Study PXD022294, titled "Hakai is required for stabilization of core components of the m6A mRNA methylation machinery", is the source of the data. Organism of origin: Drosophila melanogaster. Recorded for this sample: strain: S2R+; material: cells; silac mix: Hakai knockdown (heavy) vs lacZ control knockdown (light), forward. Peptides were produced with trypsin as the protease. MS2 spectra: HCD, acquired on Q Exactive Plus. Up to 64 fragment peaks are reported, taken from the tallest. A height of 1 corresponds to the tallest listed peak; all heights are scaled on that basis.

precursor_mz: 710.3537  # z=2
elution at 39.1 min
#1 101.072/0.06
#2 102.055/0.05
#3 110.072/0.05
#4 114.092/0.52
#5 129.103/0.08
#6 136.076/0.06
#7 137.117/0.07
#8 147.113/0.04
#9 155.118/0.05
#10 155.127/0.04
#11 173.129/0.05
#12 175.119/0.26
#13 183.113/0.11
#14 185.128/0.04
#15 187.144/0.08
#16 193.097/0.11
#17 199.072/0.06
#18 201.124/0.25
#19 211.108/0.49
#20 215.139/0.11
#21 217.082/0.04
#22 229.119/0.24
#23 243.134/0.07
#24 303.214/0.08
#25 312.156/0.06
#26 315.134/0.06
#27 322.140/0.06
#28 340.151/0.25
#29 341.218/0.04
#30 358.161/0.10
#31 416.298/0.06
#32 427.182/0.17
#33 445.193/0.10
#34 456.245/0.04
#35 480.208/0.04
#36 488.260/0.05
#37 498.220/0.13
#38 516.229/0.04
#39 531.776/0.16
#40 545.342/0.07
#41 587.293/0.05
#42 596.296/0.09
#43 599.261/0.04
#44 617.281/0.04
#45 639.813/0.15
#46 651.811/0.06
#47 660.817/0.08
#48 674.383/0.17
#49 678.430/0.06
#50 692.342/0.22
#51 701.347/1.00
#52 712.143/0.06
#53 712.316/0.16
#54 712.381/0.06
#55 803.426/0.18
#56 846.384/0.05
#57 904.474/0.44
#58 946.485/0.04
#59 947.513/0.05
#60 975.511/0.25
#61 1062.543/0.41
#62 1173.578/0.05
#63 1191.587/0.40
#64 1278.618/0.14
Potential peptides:
1. [Acetyl]-VSESATEEEIKR, probability 0.85
Chemical formula: C58H98N16O25
Theoretical neutral mass: 1418.6889 Da
Matched intensity: 77%
Bonds covered: 11 of 11
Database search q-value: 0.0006
Taxon: Drosophila melanogaster
Precursor neutral mass: 1418.693 Da
Residues whose order the peaks leave open: none
Fragment assignments:
701.35: precursor-H2O++
114.09: a1
211.11: b2-H2O
904.47: y7
1062.54: y9
1191.59: y10
175.12: y1
340.15: b3-H2O
975.51: y8
201.12: a2
229.12: b2
803.43: y6
427.18: b4-H2O
674.38: y5
531.78: y9++
639.81: y11++
1278.62: y11
498.22: b5-H2O
215.14: int EI-CO
358.16: b3
445.19: b4
596.30: y10++
303.21: y2
545.34: y4
243.13: int EI
199.07: int SE-H2O
416.30: y3
1173.58: y10-H2O
587.29: y10-H2O++
488.26: y8++
102.06: immonium E
617.28: b6
516.23: b5
217.08: int SE